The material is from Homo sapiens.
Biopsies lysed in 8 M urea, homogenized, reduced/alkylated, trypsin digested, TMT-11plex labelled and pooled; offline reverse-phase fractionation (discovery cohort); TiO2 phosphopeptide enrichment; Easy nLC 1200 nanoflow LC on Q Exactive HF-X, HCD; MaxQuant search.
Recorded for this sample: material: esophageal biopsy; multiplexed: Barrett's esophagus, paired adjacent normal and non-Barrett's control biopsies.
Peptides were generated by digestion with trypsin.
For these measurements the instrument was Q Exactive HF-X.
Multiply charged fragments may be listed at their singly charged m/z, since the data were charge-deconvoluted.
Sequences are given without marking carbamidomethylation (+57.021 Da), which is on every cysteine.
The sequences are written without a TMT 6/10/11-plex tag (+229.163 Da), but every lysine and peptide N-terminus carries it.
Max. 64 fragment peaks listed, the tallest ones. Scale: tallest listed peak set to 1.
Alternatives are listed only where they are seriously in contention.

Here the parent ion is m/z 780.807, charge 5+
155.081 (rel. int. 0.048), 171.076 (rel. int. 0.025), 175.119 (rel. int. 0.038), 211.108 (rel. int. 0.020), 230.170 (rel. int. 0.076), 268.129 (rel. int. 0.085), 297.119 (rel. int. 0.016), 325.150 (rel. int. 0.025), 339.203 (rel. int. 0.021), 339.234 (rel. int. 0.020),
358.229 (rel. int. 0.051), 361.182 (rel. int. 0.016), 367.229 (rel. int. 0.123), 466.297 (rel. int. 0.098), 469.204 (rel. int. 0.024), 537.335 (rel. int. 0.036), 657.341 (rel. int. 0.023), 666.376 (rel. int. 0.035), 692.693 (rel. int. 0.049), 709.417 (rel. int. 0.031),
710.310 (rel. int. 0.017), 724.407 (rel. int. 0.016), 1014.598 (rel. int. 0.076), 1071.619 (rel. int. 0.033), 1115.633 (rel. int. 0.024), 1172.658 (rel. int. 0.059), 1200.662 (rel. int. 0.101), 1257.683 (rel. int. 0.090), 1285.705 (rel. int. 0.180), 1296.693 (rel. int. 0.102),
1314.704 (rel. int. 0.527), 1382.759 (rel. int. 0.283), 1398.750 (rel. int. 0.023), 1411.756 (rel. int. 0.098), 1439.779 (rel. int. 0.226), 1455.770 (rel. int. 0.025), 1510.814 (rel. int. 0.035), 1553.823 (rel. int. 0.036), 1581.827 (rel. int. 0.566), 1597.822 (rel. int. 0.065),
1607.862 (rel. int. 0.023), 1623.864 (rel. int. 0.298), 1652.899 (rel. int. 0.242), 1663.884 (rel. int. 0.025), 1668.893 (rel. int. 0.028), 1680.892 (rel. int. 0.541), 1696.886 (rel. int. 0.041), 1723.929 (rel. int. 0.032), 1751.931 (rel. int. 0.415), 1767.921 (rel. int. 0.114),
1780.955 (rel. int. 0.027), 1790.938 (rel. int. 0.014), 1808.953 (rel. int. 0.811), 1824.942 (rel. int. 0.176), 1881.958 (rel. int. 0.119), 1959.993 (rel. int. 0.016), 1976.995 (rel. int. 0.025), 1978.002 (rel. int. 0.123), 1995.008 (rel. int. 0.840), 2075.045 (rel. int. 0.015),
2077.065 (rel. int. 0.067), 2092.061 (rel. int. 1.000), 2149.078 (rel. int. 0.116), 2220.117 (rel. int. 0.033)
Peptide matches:
1. GAP[Oxidation]GEKGEGGPP[Oxidation]GVAGPP[Oxidation]GGSGP[Oxidation]AGPP[Oxidation]GP[Oxidation]QGVKGER (confidence 0.65)
Fragment ions:
- 155.081: internal-GP
- 171.076: internal-P[Oxidation]G
- 175.119: y1
- 211.108: internal-PP[Oxidation]
- 230.170: intact tag
- 268.129: internal-GPP[Oxidation]
- 325.150: internal-GGPP[Oxidation]
- 358.229: b2
- 361.182: y3
- 469.204: internal-P[Oxidation]GP[Oxidation]QG
- 657.341: b5
- 1014.598: b6
- 1071.619: b7
- 1115.633: y8
- 1172.658: y9
- 1200.662: b8
- 1257.683: b9
- 1285.705: y10
- 1296.693: b10-H2O
- 1314.704: b10
- 1382.759: y11
- 1411.756: b11
- 1439.779: y12
- 1510.814: y13
- 1553.823: a13
- 1581.827: b13
- 1623.864: y14
- 1652.899: a14
- 1680.892: b14
- 1723.929: a15
- 1751.931: b15
- 1767.921: y16
- 1780.955: a16
- 1790.938: b16-H2O
- 1808.953: b16
- 1824.942: y17
- 1881.958: y18
- 1976.995: y19-H2O
- 1995.008: y19
- 2075.045: y20-NH3
- 2092.061: y20
- 2149.078: y21
- 2220.117: b21